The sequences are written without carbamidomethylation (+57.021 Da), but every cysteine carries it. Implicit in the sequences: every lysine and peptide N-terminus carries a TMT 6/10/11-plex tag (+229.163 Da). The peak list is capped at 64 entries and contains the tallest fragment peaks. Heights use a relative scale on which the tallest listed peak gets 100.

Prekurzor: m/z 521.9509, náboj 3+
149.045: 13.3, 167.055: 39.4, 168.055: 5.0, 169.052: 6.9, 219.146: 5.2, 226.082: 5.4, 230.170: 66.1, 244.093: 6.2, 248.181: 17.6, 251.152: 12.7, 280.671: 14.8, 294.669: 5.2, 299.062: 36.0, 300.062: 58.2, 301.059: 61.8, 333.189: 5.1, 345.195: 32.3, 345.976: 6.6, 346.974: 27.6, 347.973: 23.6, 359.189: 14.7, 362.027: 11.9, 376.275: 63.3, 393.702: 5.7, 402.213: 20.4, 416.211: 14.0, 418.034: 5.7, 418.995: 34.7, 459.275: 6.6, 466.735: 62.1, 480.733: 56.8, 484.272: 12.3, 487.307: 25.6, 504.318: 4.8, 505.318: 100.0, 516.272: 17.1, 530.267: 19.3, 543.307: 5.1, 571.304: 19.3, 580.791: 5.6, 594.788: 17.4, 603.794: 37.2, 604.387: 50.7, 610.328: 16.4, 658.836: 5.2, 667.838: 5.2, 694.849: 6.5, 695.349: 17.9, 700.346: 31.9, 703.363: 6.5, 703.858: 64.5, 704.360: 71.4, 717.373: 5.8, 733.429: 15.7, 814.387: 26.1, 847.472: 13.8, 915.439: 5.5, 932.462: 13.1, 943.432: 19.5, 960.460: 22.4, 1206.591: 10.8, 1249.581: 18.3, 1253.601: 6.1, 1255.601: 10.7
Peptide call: DRSENEVEK
Confidence: 0.99
Modifications: only the fixed ones; Molecular formula: C59[13C]8H112N16[15N]2O24; Share of listed intensity explained: 48%; Backbone bonds with an ion: 8 of 8; Source protein: Maestro heat-like repeat-containing protein family member 1 (MROH1, Q8NDA8); Location: 727-735; Observed mass: 1562.831 Da
Fragment annotation:
226.08 internal EN-H2O
230.17 tag ion
244.09 internal EN
251.15 b2^2
294.67 b3^2
345.20 b1
359.19 b4^2
376.28 y1
416.21 b5^2
480.73 b6^2
484.27 b2-NH3
487.31 y2-H2O
505.32 y2
516.27 precursor-NH3^3
530.27 b7^2
571.30 b3-NH3
594.79 b8^2
604.39 y3
610.33 y8^2
700.35 b4-NH3
717.37 b4
733.43 y4
814.39 b5-NH3
847.47 y5
932.46 a6
943.43 b6-NH3
960.46 b6

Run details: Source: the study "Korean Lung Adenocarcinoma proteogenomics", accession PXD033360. The sample was sourced from Homo sapiens. Conditions of this sample: material: lung tissue; clinical group: never-smoker lung adenocarcinoma without EGFR or ALK alteration; extract: tryptic peptides, high-pH reversed-phase fraction, global proteome; fraction: 6. The proteins had been digested by trypsin. Run on Q Exactive, fragmented with HCD.